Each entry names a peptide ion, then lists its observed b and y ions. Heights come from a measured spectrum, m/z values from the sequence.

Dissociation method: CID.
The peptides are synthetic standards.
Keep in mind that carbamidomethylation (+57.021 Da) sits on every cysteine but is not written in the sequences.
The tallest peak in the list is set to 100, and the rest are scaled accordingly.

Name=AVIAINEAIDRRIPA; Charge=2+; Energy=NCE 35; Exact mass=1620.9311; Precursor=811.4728
│ peak_mz │ norm. int. (%) │ Annotation │
│ 284.197 │ 5 │ b3 │
│ 355.234 │ 10 │ b4 │
│ 456.293 │ 17 │ y4 │
│ 468.318 │ 5 │ b5 │
│ 520.796 │ 1 │ y9++ │
│ 577.817 │ 4 │ y10++ │
│ 582.361 │ 2 │ b6 │
│ 583.830 │ 2 │ b11++ │
│ 612.394 │ 100 │ y5 │
│ 634.359 │ 3 │ y11++ │
│ 661.881 │ 58 │ b12++ │
│ 669.878 │ 7 │ y12++ │
│ 711.404 │ 8 │ b7 │
│ 718.423 │ 11 │ b13++ │
│ 726.420 │ 13 │ y13++ │
│ 727.421 │ 6 │ y6 │
│ 766.949 │ 13 │ b14++ │
│ 775.954 │ 50 │ y14++ │
│ 782.441 │ 10 │ b8 │
│ 840.505 │ 2 │ y7 │
│ 895.525 │ 6 │ b9 │
│ 911.542 │ 6 │ y8 │
│ 1010.552 │ 8 │ b10 │
│ 1040.585 │ 1 │ y9 │
│ 1154.628 │ 1 │ y10 │
│ 1166.653 │ 4 │ b11 │
│ 1322.754 │ 3 │ b12 │

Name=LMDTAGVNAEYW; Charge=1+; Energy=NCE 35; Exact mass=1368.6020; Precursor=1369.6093
│ peak_mz │ norm. int. (%) │ Annotation │
│ 497.203 │ 4 │ y3 │
│ 568.240 │ 2 │ y4 │
│ 589.265 │ 2 │ b6 │
│ 682.283 │ 5 │ y5 │
│ 688.333 │ 20 │ b7 │
│ 781.352 │ 1 │ y6 │
│ 802.376 │ 8 │ b8 │
│ 838.373 │ 10 │ y7 │
│ 873.413 │ 24 │ b9 │
│ 909.410 │ 8 │ y8 │
│ 1002.456 │ 39 │ b10 │
│ 1010.458 │ 12 │ y9 │
│ 1125.485 │ 5 │ y10 │
│ 1165.519 │ 100 │ b11 │

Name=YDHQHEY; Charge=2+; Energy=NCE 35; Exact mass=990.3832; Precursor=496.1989
│ peak_mz │ norm. int. (%) │ Annotation │
│ 182.081 │ 18 │ y1 │
│ 405.662 │ 100 │ b6++ │
│ 414.667 │ 86 │ y6++ │
│ 810.317 │ 14 │ b6 │
│ 828.327 │ 18 │ y6 │